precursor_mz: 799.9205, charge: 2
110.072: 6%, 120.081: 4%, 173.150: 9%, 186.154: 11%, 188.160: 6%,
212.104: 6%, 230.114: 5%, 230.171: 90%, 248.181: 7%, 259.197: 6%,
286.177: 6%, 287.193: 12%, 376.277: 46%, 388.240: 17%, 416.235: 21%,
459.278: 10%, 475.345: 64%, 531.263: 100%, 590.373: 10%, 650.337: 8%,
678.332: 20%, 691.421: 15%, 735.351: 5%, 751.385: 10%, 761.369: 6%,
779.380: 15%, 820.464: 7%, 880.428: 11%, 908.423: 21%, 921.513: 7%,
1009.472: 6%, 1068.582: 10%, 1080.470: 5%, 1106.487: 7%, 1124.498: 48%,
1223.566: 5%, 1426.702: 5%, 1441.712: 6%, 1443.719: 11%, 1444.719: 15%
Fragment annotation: 376.277 is y1, 475.345 is y2, 590.373 is y3, 691.421 is y4, 820.464 is y5, 921.513 is y6, 1068.582 is y7, 287.193 is b1, 416.235 is b2, 531.263 is b3, 678.332 is b4, 779.380 is b5, 908.423 is b6, 1009.472 is b7, 1124.498 is b8, 1223.566 is b9, 761.369 is b5-H2O, 1106.487 is b8-H2O, 259.197 is a1, 388.240 is a2, 650.337 is a4, 751.385 is a5, 880.428 is a6, 120.081 is imm. F, 230.171 is intact tag
Ranked matches:
1) [TMT6plex]-GEN[Deamidated]FTETDVK[TMT6plex] | very high, 99%
Molecular formula: C64[13C]8H113N13[15N]2O25
Calculated mass: 1597.8241 Da
Intensity explained: 83%
Cleavages seen: 9 of 9
Source protein: Major prion protein (Prnp, P04925)
Location: 194-203
Species: Mus musculus
Precursor neutral mass: 1597.826 Da

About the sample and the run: Origin (species): Mus musculus. Experimental condition: strain: C57BL/6J; material: pancreatic islets.